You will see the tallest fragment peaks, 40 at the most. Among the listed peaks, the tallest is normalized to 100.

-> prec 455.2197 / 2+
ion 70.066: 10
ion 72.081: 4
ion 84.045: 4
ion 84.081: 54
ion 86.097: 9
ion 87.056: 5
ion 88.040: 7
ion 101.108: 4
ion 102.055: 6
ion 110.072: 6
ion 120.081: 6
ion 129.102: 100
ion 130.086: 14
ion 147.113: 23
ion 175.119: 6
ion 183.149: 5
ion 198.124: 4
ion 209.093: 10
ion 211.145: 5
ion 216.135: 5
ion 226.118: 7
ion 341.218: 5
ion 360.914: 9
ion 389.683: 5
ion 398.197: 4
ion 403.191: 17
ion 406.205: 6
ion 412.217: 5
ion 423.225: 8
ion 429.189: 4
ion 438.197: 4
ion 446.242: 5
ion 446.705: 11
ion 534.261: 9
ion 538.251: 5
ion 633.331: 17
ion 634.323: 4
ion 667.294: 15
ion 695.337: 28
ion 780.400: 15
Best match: NKEDFEK [confident, 99%]
Modifications: none
Elemental formula: C39H60N10O15
Calculated monoisotopic mass: 908.4240 Da
Precursor error: +1.0 ppm
Cleavages seen: 5 of 6
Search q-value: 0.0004
Species: Homo sapiens
Measured neutral mass: 908.425 Da
Residues whose order the peaks leave open: F5-E6
Fragment matches: 84.05 -> immonium E-H2O | 84.08 -> immonium K-NH3 | 87.06 -> a1 | 88.04 -> immonium D | 101.11 -> immonium K | 102.06 -> immonium E | 120.08 -> immonium F | 129.10 -> y1-H2O | 130.09 -> y1-NH3 | 147.11 -> y1 | 226.12 -> b2-NH3 | 389.68 -> y6-NH3++ | 398.20 -> y6++ | 423.23 -> y3 | 446.71 -> precursor-NH3++ | 538.25 -> y4 | 667.29 -> y5

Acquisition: Origin (species): Homo sapiens. The sample: material: anti-Flag immunoprecipitate from whole-cell lysate; extract: Flag affinity pull-down, SDS-PAGE gel bands. Digestion of the proteins employed trypsin. The instrument was Q Exactive HF, and the fragmentation method was HCD.